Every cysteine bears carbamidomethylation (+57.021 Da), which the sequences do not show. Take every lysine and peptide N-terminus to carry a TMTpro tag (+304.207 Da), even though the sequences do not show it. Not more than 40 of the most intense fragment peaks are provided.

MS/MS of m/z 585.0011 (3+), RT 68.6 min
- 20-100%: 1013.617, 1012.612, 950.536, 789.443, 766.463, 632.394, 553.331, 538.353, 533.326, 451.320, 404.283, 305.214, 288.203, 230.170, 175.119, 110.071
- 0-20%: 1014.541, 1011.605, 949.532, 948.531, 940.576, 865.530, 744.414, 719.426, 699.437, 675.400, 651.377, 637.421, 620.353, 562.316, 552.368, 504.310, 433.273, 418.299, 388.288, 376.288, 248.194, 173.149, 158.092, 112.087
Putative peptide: QELNHQFTK
Match probability: 99%
Chemical formula: C66[13C]14H127N17[15N]4O22; Theoretical neutral mass: 1751.9816 Da; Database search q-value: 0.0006; Protein match: E3 ubiquitin-protein ligase DTX3L (DTX3L, Q8TDB6); Organism: Homo sapiens; Measured neutral mass: 1751.981 Da; Residues whose order the peaks leave open: H5-Q6
Peak assignments:
| m/z | ion |
|---|---|
| 110.071 | immonium H |
| 305.214 | tag ion |
| 433.273 | b1 |
| 451.320 | y1 |
| 552.368 | y2 |
| 562.316 | b2 |
| 675.400 | b3 |
| 699.437 | y3 |
| 789.443 | b4 |

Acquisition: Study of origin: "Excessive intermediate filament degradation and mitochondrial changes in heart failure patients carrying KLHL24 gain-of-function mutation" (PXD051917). The sample derives from Homo sapiens. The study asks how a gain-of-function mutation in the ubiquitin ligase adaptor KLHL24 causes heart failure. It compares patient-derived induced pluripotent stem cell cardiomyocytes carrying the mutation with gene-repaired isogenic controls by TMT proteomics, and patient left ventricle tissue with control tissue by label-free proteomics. The protease used was trypsin. Spectra were acquired by HCD fragmentation; the instrument was Orbitrap Exploris 480.